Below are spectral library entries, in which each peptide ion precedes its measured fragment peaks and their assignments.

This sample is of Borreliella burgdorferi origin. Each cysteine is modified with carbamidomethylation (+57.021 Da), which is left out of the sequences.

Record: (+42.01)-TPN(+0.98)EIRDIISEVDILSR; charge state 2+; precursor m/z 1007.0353
120.081 : 14; 129.102 : 48; 175.119 : 59 <y(1)>;
178.212 : 30; 201.123 : 51 <int(IS)>; 229.118 : 67 <int(DI)>;
245.125 : 25 <y(2)-NH3>; 260.197 : 16; 262.151 : 17 <y(2)>;
328.187 : 37 <int(VDI)>; 341.146 : 29; 358.209 : 16 <y(3)-NH3>;
375.236 : 22 <y(3)>; 488.320 : 248 <y(4)>; 603.347 : 14 <y(5)>;
617.351 : 23; 691.355 : 17; 700.387 : 22;
702.415 : 44 <y(6)>; 708.333 : 18; 741.877 : 20;
745.447 : 24; 764.940 : 88 <y(13)++>; 826.405 : 16;
846.495 : 37; 869.415 : 23; 877.971 : 17 <y(15)-H2O++>;
917.477 : 16; 918.490 : 61 <y(8)>; 926.496 : 33 <y(16)-H2O++>;
935.009 : 37; 935.507 : 54 <y(16)++>; 954.511 : 16;
959.576 : 21; 963.520 : 173; 976.523 : 59;
977.023 : 95; 985.023 : 27; 985.533 : 1000;
989.519 : 24; 998.030 : 39 <prec-H2O++>; 998.524 : 562 <prec-NH3++>;
1031.573 : 55 <y(9)>; 1041.559 : 14; 1048.529 : 23;
1066.576 : 18; 1088.621 : 26; 1095.580 : 19;
1144.658 : 65 <y(10)>; 1187.687 : 17; 1205.613 : 16;
1244.652 : 18; 1259.685 : 74 <y(11)>; 1268.650 : 22;
1311.655 : 30 <b(11)>; 1381.713 : 15; 1398.756 : 43 <y(12)-NH3>;
1402.779 : 26; 1438.717 : 22; 1482.745 : 105;
1508.724 : 64 <b(13)-NH3>; 1525.749 : 132 <b(13)>; 1531.822 : 19;
1644.901 : 23
How sure: 0.90

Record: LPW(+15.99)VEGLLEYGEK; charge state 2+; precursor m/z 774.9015
120.081 : 201; 129.102 : 394 <y(1)-H2O>; 130.086 : 77 <y(1)-NH3>;
136.076 : 1000 <immonium Y>; 147.113 : 157 <y(1)>; 175.086 : 185;
175.119 : 74; 178.209 : 188; 183.149 : 249 <a(2)>;
200.140 : 61; 211.144 : 127 <b(2)>; 212.103 : 111;
218.150 : 61; 227.103 : 59; 228.134 : 57;
230.077 : 121; 243.133 : 70 <int(LE)>; 256.144 : 84;
267.134 : 90; 272.139 : 90 <int(PW(+15.99)-CO)>; 299.139 : 411;
300.136 : 313 <int(PW(+15.99))>; 327.134 : 96; 333.178 : 143 <y(3)>;
343.161 : 108; 375.235 : 106; 377.146 : 132;
399.203 : 91 <int(PW(+15.99)V)>; 413.183 : 54; 413.218 : 57 <b(3)>;
496.241 : 275 <y(4)>; 528.245 : 79 <int(PW(+15.99)VE)>; 583.286 : 64;
625.283 : 158 <y(5)>; 660.828 : 141 <y(11)-H2O++>; 665.326 : 75;
709.356 : 59 <y(12)-H2O++>; 718.359 : 210 <y(12)++>; 738.367 : 154 <y(6)>;
778.410 : 198; 825.413 : 63; 851.448 : 69 <y(7)>;
877.477 : 130; 908.473 : 360 <y(8)>; 923.969 : 55;
955.414 : 98; 998.006 : 126; 1019.502 : 96 <y(9)-H2O>;
1031.519 : 207; 1032.523 : 514; 1033.523 : 639;
1037.515 : 594 <y(9)>; 1053.566 : 67 <b(9)>; 1054.570 : 119;
1068.498 : 70; 1136.584 : 601 <y(10)>; 1160.616 : 90;
1161.618 : 153; 1274.700 : 77; 1275.703 : 83;
1320.646 : 324 <y(11)-H2O>; 1338.655 : 203 <y(11)>; 1435.714 : 66 <y(12)>;
1504.772 : 92
How sure: 0.99